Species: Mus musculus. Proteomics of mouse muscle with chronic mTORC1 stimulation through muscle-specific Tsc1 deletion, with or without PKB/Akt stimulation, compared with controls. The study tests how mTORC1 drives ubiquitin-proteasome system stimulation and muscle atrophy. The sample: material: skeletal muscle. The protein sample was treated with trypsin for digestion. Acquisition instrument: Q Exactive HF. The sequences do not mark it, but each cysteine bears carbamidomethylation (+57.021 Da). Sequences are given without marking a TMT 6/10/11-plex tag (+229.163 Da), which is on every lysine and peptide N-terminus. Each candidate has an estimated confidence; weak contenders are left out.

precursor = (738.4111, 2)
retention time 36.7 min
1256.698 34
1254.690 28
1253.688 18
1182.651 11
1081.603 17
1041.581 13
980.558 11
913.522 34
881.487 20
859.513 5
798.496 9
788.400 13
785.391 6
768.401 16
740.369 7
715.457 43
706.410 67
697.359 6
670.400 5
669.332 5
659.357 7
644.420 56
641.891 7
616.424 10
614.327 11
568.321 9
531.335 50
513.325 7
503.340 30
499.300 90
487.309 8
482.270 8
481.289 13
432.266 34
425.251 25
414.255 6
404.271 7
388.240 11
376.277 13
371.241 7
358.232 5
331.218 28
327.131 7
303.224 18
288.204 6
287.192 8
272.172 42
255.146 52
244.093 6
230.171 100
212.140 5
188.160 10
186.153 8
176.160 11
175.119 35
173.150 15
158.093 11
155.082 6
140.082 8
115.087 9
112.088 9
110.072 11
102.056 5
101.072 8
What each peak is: 175.119 (y1); 272.172 (y2); 371.241 (y3); 499.300 (y4); 614.327 (y5); 331.218 (b1); 432.266 (b2); 531.335 (b3); 644.420 (b4); 715.457 (b5); 158.093 (y1-NH3); 255.146 (y2-NH3); 481.289 (y4-H2O); 482.270 (y4-NH3); 697.359 (y6-CH4SO); 768.401 (y7-CH4SO); 881.487 (y8-CH4SO); 980.558 (y9-CH4SO); 1081.603 (y10-CH4SO); 414.255 (b2-H2O); 513.325 (b3-H2O); 798.496 (b6-CH4SO); 913.522 (b7-CH4SO); 1041.581 (b8-CH4SO); 303.224 (a1); 404.271 (a2); 503.340 (a3); 616.424 (a4); 706.410 (p-CH4SO 2+); 244.093 (internal DQ); 101.072 (immonium Q); 112.088 (immonium R-NH3); 230.171 (whole tag)
Top candidate: TTVLAM[Oxidation]DQVPR 0.99
PTMs: oxidation on M6 | Calculated monoisotopic mass: 1474.8017 Da | Error: +4.1 ppm | Neutral mass: 1474.808 Da | Residues the ladder does not order: none